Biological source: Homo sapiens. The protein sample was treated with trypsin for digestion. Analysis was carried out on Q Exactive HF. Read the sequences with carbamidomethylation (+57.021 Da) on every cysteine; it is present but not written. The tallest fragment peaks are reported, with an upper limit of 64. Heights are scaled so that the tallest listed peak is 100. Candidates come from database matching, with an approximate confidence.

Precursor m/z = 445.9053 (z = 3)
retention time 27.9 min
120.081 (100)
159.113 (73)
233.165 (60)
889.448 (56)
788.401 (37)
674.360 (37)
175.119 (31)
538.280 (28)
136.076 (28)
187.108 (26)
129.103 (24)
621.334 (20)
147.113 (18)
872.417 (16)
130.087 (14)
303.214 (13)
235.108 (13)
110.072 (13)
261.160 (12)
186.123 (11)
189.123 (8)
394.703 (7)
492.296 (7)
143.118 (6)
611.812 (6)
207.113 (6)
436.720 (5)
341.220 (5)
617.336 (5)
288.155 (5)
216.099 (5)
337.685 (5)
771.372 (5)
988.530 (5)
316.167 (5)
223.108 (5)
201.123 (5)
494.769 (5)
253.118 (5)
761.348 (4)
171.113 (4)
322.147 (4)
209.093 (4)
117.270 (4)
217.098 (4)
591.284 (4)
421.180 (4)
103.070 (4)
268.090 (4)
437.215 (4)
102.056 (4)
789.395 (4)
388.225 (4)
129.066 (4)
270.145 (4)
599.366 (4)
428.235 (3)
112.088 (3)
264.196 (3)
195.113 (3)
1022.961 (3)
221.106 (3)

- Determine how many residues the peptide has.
  Residue count: 12.

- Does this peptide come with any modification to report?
  Negative.

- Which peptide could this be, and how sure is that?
  1. IFSVTNGGQERK (confident)

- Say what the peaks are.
  y_1 = 147.113 | y_2 = 303.214 | y_5 = 617.336 | y_6 = 674.360 | y_6²⁺ = 337.685 | y_7 = 788.401 | y_7²⁺ = 394.703 | y_8 = 889.448 | y_10²⁺ = 538.280 | y_11²⁺ = 611.812 | b_2 = 261.160 | y_1-H2O = 129.103 | y_1-NH3 = 130.087 | y_7-NH3 = 771.372 | y_8-NH3 = 872.417 | y_8-NH3²⁺ = 436.720 | a_2 = 233.165 | int. SV-CO = 159.113 | int. SV = 187.108 | int. VT = 201.123 | int. FS-CO = 207.113 | int. TN = 216.099 | int. FS-H2O = 217.098 | int. FS = 235.108 | int. SVT-H2O = 270.145 | int. SVT = 288.155 | imm(E) = 102.056 | imm(R-NH3) = 112.088 | imm(F) = 120.081

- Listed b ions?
  b2.

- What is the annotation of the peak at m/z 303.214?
  The peak at m/z 303.214 is y_2: the last 2 residues (RK), charge 1+.